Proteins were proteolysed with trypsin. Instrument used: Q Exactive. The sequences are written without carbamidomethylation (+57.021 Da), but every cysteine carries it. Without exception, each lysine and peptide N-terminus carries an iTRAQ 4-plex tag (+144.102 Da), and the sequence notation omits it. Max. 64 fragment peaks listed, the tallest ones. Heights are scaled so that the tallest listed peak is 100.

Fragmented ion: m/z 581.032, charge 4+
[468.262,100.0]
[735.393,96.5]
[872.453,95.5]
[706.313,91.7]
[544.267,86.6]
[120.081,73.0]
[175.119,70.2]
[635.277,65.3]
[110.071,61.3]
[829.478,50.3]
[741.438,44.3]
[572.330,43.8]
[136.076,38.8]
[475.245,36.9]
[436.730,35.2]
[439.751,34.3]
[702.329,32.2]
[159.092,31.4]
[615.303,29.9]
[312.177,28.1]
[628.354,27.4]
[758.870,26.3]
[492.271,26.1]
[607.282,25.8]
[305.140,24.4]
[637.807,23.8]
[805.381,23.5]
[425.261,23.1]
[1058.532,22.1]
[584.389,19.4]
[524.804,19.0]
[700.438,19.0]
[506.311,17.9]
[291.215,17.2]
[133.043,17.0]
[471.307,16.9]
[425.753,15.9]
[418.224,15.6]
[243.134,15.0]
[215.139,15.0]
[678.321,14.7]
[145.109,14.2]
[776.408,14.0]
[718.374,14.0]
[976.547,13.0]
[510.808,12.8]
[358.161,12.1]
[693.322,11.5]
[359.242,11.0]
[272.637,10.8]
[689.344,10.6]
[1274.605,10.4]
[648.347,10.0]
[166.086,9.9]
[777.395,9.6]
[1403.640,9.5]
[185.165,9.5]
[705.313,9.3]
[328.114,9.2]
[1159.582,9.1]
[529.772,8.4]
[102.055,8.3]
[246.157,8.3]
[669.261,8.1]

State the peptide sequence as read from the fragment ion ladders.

Taking the precursor at m/z 581.032 with its charge of 4+, we get a neutral mass of 2320.099 Da.

Starting from water plus a proton (19.018), the y series reads from the C-terminus:
y1 175.119: +156.101 = R
y2 312.177: +137.058 = H
y3 425.261: +113.084 = L/I
y4 572.330: +147.069 = F
y5 735.393: +163.063 = Y
y6 872.453: +137.060 = H
y7 1058.532: +186.079 = W
y8 1159.582: +101.050 = T
y9 1274.605: +115.023 = D
y10 1403.640: +129.035 = E
From the last y ion to the whole peptide (MH+): 917.47 = residues not identified by this step

b series, N-terminal end first, starting from the mass of a proton (1.007):
b1 305.140: +304.133 = C(+57.02) with the terminal +144.10
b2 418.224: +113.084 = L/I
b3 475.245: +57.021 = G
b4 635.277: +160.032 = C(+57.02)
b5 706.313: +71.036 = A
b6 805.381: +99.068 = V

b 805.381 plus y 1403.640 differs from the neutral mass plus two protons by 113.09 = L/I

Peptide match CLGCAVIEDTWHYFLHR; calc. mass 2320.100 Da. The ladders do not distinguish L from I.

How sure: confident
Fragment annotation: 735.393 = y(5); 872.453 = y(6); 706.313 = b(5); 120.081 = imm F; 175.119 = y(1); 635.277 = b(4); 110.071 = imm H; 572.330 = y(4); 136.076 = imm Y; 475.245 = b(3); 436.730 = y(6)^2+; 702.329 = y(10)^2+; 159.092 = imm W; 312.177 = y(2); 758.870 = y(11)^2+; 607.282 = a(4); 305.140 = b(1); 637.807 = y(9)^2+; 805.381 = b(6); 425.261 = y(3); 1058.532 = y(7); 133.043 = imm C(cam); 418.224 = b(2); 243.134 = internal IE; 215.139 = internal IE-28; 678.321 = a(5); 145.109 = cleaved tag; 718.374 = y(5)-17; 358.161 = internal IED; 693.322 = y(10)-18^2+; 1274.605 = y(9); 1403.640 = y(10); 1159.582 = y(8); 529.772 = y(7)^2+; 102.055 = imm E